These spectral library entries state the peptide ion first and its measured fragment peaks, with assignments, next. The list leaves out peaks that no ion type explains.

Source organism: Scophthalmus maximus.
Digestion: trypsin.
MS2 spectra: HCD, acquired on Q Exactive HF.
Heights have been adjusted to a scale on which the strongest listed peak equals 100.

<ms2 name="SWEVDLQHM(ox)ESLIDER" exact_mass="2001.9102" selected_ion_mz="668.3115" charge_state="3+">
<x>110.071 159.092 175.120 246.124 274.119 304.162 403.162 419.193 573.258 662.315 800.889 833.406 856.903 861.429 865.401 1008.460 1145.532</x>
<y>44 35 34 100 71 50 23 15 17 17 40 38 28 21 52 17 18</y>
<annotation>"Imm-H" "Imm-W" "y1+" "a2+" "b2+" "y2+" "b3+" "y3+" "y9++" "precursor-H2O+++" "y13++" "y14-CH4SO++" "y14-NH3++" "y7+" "y14++" "y8+" "y9+"</annotation>
</ms2>
Estimated confidence: near certain

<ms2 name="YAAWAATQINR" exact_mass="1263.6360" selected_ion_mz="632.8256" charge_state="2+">
<x>136.076 159.092 175.119 207.113 230.130 235.108 258.123 289.162 306.145 329.160 400.200 402.246 464.230 492.228 530.308 563.258 702.389 756.402 773.426 959.509 1030.544 1101.571</x>
<y>47 33 16 33 11 56 18 6 27 10 7 6 8 7 8 6 62 4 100 59 39 8</y>
<annotation>"Imm-Y" "Imm-W" "y1+" "a2+" "int. AW-CO" "b2+" "int. AW" "y2+" "b3+" "int. AAW" "int. AAWA" "y3+" "a4+" "b4+" "y4+" "b5+" "y6+" "y7-NH3+" "y7+" "y8+" "y9+" "y10+"</annotation>
</ms2>
Estimated confidence: near certain

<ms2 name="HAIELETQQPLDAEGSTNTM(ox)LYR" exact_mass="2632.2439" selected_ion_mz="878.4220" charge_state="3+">
<x>110.071 175.119 183.149 187.071 209.104 211.145 212.103 230.113 257.125 322.188 326.171 338.183 358.173 388.701 397.209 451.234 452.730 461.737 525.765 526.255 564.315 574.293 583.275 598.303 693.357 699.351 749.398 760.377 776.396 783.366 792.373 794.403 813.392 847.393 850.446 904.452 914.440 922.464 994.495 1001.474 1032.506 1050.522 1058.494 1123.538 1187.537 1194.568 1258.572 1309.605 1373.603 1519.735 1583.737</x>
<y>6 15 15 6 11 7 5 10 7 8 47 11 7 15 17 9 10 6 16 18 16 5 5 6 50 8 5 6 10 8 29 21 13 7 5 12 18 34 20 14 9 100 60 12 26 8 18 8 25 10 26</y>
<annotation>"Imm-H" "y1+" "int. PL-CO" "int. DA" "b2+" "int. PL" "int. TQ-H2O" "int. TQ" "int. QQ" "b3+" "int. PLD" "y2+" "int. TQQ" "b7-H2O++" "int. PLDA" "b4+" "b8-H2O++" "b8++" "b9++" "int. PLDAE" "b5+" "b10++" "int. PLDAEG" "y4+" "b6+" "y5+" "y6-CH4SO+" "y14-CH4SO++" "b7-H2O+" "y14-H2O++" "y14++" "b7+" "y6+" "y15-H2O++" "y7-CH4SO+" "b8-H2O+" "y7+" "b8+" "y9-CH4SO+" "y8+" "b9-H2O+" "b9+" "y9+" "y10-CH4SO+" "y10+" "y11-CH4SO+" "y11+" "y12-CH4SO+" "y12+" "y14-CH4SO+" "y14+"</annotation>
</ms2>
Estimated confidence: near certain